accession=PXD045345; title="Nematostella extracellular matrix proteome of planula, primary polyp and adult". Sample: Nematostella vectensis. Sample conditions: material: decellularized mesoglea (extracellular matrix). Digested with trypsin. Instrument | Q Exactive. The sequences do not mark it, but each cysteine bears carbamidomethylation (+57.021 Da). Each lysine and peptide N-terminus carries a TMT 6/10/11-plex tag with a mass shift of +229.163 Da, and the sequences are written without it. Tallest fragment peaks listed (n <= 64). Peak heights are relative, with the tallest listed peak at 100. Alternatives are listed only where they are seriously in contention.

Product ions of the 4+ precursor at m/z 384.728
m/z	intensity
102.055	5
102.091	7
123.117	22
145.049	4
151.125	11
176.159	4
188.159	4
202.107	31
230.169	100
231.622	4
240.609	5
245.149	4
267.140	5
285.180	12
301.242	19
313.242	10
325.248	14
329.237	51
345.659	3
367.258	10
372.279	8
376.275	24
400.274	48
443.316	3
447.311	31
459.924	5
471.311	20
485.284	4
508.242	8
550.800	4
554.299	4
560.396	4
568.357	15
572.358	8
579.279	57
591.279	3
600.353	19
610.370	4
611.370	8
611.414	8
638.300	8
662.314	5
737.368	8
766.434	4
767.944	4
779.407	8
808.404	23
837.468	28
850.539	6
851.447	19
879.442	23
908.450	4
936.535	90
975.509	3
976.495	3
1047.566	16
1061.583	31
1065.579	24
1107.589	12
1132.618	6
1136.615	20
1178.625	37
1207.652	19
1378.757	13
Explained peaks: {"whole tag": 230.169, "a1": 301.242, "b1": 329.237, "a2": 372.279, "y1": 376.275, "b2": 400.274, "a3": 443.316, "y2": 447.311, "b3": 471.311, "y3": 560.396, "b4": 638.300, "b5": 737.368, "b6": 808.404, "a7": 851.447, "b7": 879.442, "b8": 976.495, "y8-H2O": 1047.566, "y8": 1065.579, "y9": 1136.615, "y10": 1207.652}
Putative IDs:
1. VAAEVAAPLAK and a calcium ion in place of two protons (+37.947 Da), position not fixed by the fragments, probability 90%
Precursor neutral mass: 1534.883 Da